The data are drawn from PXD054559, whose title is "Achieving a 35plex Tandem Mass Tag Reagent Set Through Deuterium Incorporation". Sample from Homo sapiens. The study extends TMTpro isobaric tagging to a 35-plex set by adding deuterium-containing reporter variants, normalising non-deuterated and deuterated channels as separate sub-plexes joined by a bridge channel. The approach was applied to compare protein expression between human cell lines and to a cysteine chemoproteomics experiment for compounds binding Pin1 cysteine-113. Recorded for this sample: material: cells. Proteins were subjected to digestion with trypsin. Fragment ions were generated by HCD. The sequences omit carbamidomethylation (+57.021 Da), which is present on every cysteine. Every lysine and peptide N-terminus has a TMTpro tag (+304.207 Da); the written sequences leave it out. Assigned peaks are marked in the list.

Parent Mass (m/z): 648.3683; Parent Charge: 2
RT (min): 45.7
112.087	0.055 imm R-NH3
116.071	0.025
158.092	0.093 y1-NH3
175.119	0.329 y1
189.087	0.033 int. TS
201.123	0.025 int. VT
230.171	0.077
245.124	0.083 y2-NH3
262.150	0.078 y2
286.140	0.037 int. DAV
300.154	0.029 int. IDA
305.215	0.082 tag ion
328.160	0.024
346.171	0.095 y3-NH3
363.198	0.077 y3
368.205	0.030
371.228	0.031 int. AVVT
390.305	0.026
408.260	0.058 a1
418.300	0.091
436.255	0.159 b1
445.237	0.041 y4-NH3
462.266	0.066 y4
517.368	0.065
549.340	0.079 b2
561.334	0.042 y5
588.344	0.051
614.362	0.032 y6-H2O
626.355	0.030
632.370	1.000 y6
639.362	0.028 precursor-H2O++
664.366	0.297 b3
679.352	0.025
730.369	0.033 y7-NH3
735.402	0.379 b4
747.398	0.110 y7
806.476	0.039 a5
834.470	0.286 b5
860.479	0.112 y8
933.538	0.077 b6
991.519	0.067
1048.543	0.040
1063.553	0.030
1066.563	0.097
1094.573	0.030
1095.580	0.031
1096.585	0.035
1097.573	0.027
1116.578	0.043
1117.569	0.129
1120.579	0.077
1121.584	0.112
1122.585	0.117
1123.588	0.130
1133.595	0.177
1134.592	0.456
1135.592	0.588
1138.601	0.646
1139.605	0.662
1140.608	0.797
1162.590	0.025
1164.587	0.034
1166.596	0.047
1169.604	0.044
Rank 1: MIDAVVTSR (confidence 0.99)
Modified residues: only the fixed ones
Error: -1.5 ppm
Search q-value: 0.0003
Taxon: Homo sapiens